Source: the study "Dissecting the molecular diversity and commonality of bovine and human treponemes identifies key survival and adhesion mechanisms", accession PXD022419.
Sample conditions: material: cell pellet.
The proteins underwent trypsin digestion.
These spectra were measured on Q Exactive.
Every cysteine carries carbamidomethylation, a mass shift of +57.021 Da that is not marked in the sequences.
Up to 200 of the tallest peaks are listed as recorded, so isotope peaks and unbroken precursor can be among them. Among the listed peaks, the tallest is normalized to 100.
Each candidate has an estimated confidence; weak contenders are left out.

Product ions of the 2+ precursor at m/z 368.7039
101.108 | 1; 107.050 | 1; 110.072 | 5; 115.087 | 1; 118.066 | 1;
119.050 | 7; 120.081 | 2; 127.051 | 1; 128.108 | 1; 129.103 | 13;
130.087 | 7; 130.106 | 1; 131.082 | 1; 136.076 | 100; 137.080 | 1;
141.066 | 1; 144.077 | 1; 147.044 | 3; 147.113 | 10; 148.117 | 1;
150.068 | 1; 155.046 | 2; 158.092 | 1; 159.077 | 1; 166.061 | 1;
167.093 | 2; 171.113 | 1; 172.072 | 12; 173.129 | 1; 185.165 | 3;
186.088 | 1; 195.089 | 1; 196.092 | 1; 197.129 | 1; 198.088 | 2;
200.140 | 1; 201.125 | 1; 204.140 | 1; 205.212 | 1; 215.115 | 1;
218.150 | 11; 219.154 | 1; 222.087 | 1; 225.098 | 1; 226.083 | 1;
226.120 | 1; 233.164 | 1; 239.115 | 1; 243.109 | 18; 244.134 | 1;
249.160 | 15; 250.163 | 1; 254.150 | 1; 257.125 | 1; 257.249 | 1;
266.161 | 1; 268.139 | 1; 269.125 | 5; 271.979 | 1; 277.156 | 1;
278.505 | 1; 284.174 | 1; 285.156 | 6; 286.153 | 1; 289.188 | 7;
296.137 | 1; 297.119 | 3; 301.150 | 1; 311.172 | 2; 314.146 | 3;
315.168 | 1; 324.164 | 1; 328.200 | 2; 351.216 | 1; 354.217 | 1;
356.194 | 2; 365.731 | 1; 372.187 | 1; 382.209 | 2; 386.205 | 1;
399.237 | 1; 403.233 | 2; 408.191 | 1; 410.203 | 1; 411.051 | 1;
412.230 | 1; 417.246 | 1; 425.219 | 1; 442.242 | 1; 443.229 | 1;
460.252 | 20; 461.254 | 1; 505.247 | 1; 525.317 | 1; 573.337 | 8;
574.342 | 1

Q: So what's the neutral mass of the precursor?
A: The neutral mass is 735.393 Da, from (m/z − 1.00728) × 2.

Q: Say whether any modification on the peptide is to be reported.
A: None.

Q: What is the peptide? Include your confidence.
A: YLGNAAK (0.99)

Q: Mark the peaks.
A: 147.11 is y1 | 218.15 is y2 | 289.19 is y3 | 403.23 is y4 | 460.25 is y5 | 573.34 is y6 | 277.16 is b2 | 129.10 is y1-18 | 130.09 is y1-17 | 200.14 is y2-18 | 201.13 is y2-17 | 386.21 is y4-17 | 443.23 is y5-17 | 249.16 is a2 | 144.08 is int GN-28 | 158.09 is int NA-28 | 171.11 is int LG | 172.07 is int GN | 186.09 is int NA | 243.11 is int GNA | 257.13 is int NAA | 285.16 is int LGN | 314.15 is int GNAA | 356.19 is int LGNA | 101.11 is imm. K | 136.08 is imm. Y | 130.11 is y1-18 iso1 | 137.08 is imm. Y iso1 | 148.12 is y1 iso1 | 219.15 is y2 iso1 | 250.16 is a2 iso1 | 461.25 is y5 iso1 | 574.34 is y6 iso1